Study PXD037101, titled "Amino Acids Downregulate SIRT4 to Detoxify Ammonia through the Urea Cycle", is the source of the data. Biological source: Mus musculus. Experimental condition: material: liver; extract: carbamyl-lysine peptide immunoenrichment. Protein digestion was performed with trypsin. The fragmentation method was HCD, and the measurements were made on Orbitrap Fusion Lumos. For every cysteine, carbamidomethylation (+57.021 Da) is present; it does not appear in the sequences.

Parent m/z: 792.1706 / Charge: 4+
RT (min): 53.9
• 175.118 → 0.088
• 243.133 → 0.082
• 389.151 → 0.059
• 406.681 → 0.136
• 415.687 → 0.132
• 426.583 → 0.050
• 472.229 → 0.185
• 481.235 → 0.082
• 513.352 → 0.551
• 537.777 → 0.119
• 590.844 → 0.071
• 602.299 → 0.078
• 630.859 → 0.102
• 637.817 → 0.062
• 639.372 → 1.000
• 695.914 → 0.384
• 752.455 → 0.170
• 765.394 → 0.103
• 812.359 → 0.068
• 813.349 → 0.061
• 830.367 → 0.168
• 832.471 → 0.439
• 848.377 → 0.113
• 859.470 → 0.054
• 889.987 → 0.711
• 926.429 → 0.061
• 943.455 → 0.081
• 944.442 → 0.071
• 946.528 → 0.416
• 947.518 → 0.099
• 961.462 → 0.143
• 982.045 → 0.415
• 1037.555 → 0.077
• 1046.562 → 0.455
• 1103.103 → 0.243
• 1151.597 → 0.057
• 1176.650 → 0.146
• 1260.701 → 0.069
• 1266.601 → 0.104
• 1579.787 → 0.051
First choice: K(+43.01)DGSASGTTLLEALDCILPPTRPTDKPLR, more likely than not / (+43.01)-KDGSASGTTLLEALDCILPPTRPTDKPLR, less likely
Fragment matches (first sequence):
175.118 → y1 +R
513.352 → y4 +KPL
590.844 → y10++
639.372 → y11++ +P
426.583 → y11+++
695.914 → y12++ +L
752.455 → y13++ +I
832.471 → y14++ +C
889.987 → y15++ +D
946.528 → y16++ +L
982.045 → y17++ +A
1046.562 → y18++ +E
1103.103 → y19++ +L
1260.701 → y22++ +TTL
848.377 → b9
961.462 → b10 +L
481.235 → b10++
537.777 → b11++ +L
602.299 → b12++ +E
637.817 → b13++ +A
630.859 → y11-NH3++
1037.555 → y18-H2O++
830.367 → b9-H2O
415.687 → b9-H2O++
943.455 → b10-H2O
944.442 → b10-NH3
472.229 → b10-H2O++
243.133 → int. LE
389.151 → int. LDC